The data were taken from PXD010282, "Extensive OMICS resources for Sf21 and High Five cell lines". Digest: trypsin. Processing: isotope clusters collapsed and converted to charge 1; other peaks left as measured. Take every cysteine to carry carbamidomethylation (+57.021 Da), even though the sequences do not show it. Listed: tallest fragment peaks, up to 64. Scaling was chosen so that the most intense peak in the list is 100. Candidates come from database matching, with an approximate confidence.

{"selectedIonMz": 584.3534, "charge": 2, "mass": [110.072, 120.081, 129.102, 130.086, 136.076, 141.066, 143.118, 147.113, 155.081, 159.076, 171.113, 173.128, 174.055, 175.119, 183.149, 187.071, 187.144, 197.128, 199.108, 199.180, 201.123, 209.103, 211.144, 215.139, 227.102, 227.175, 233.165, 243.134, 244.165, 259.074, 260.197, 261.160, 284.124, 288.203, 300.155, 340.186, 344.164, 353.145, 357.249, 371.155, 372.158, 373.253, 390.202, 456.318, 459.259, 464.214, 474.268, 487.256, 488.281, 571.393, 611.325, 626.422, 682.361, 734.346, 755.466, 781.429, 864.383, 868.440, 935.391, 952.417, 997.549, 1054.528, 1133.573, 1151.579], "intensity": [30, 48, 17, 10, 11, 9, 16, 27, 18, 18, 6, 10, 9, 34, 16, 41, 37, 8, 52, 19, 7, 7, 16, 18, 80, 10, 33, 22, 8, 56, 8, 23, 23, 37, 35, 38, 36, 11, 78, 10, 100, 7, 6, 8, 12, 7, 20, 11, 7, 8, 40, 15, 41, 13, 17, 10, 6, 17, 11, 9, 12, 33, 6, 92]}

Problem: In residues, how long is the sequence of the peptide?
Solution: 11 residues in total.

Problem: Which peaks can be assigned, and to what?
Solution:
y(1)-H2O	129.10
y(1)-NH3	130.09
y(1)	147.11
a(2)	159.08
b(2)	187.07
y(2)	260.20
b(3)	300.16
y(3)	357.25
y(4)	456.32
y(6)	626.42
y(7)	755.47

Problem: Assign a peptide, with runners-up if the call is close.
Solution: GELLEGIVPLK, 99%

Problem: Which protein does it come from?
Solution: Nucleolar complex protein 4 homolog (LOC118262295, A0A2H1WWW0, Spodoptera frugiperda), residues 59 to 69.

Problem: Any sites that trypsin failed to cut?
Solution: No, none.

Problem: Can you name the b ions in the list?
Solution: b2 and b3.